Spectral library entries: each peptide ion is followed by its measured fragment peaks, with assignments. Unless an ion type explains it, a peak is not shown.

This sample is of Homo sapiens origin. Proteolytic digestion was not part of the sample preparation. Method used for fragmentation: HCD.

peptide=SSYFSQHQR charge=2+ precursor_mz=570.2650
110.071	19	imm(H)
136.076	100	imm(Y)
175.071	16	b2
175.119	30	y1
440.240	30	y3
655.325	59	y5
802.401	47	y6
965.471	23	y7
How sure: 99%

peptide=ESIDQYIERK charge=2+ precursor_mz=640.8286
136.075	13	imm(Y)
173.128	11	internal-SI-CO
189.088	10	a2
199.071	20	b2-H2O
201.123	8	internal-SI
217.082	36	b2
229.118	10	internal-ID
244.093	17	internal-DQ
303.215	16	y2
312.155	26	b3-H2O
418.736	10	y6^2
427.182	22	b4-H2O
432.259	17	y3
476.247	17	y7^2
545.338	43	y4
576.308	14	y9^2
631.822	27	precursor-H2O^2
708.401	59	y5
818.448	8	y6-H2O
819.442	21	y6-NH3
836.461	59	y6
934.463	11	y7-NH3
951.489	100	y7
1064.570	21	y8
How sure: 99%

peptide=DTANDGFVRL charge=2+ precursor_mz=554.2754
120.081	18	imm(F)
132.102	4	y1
145.097	7	internal-TA-CO
173.092	8	internal-TA
186.087	8	internal-AN
189.087	66	a2
199.072	65	b2-H2O
217.082	39	b2
230.077	6	internal-ND
270.109	42	b3-H2O
288.120	5	b3
288.204	27	y2
301.114	8	internal-AND
387.271	24	y3
402.159	5	b4
534.342	23	y4
591.362	93	y5
688.376	5	y6-H2O
706.389	65	y6
803.406	19	y7-NH3
820.430	100	y7
874.443	24	y8-NH3
891.470	87	y8
How sure: 99%